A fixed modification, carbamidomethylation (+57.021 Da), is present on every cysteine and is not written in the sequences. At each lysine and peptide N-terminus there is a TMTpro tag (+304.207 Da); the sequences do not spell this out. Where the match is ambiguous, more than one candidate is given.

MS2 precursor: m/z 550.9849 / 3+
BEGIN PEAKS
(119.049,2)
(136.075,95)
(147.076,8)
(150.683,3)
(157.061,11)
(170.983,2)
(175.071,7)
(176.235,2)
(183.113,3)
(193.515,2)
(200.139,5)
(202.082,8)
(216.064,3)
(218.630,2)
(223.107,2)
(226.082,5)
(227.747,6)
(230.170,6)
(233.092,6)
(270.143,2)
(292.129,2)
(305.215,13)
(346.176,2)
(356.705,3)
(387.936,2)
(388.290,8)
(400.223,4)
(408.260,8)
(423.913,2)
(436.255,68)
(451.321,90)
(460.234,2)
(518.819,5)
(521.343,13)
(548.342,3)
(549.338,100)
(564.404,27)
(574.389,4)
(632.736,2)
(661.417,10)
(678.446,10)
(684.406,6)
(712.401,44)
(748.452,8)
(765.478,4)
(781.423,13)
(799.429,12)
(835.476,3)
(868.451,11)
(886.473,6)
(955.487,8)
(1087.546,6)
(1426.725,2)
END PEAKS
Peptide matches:
1) MIYSSSNLK, probability 0.99
PTMs: only the fixed ones
Elemental formula: C61[13C]14H125N13[15N]4O21S
Theoretical neutral mass: 1649.9308 Da
Matched intensity: 86%
Protein: RNA-binding protein 27 (RBM27, Q9P2N5)
Precursor neutral mass: 1649.933 Da
Peak annotations: y1 = 451.321, y2 = 564.404, y3 = 678.446, y4 = 765.478, b1 = 436.255, b2 = 549.338, b3 = 712.401, b4 = 799.429, b5 = 886.473, b7 = 1087.546, y3-NH3 = 661.417, y4-NH3 = 748.452, y5-NH3 = 835.476, b4-H2O = 781.423, b5-H2O = 868.451, b6-H2O = 955.487, a1 = 408.260, a2 = 521.343, a3 = 684.406, int(SS-CO) = 147.076, int(SS-H2O) = 157.061, int(SS) = 175.071, int(SN) = 202.082, Y immonium = 136.075, intact tag = 305.215

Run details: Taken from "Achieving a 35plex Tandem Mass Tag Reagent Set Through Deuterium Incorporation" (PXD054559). The sample analysed here came from Homo sapiens. The sample: material: cells. The digesting enzyme was trypsin. Precursor fragmentation: HCD.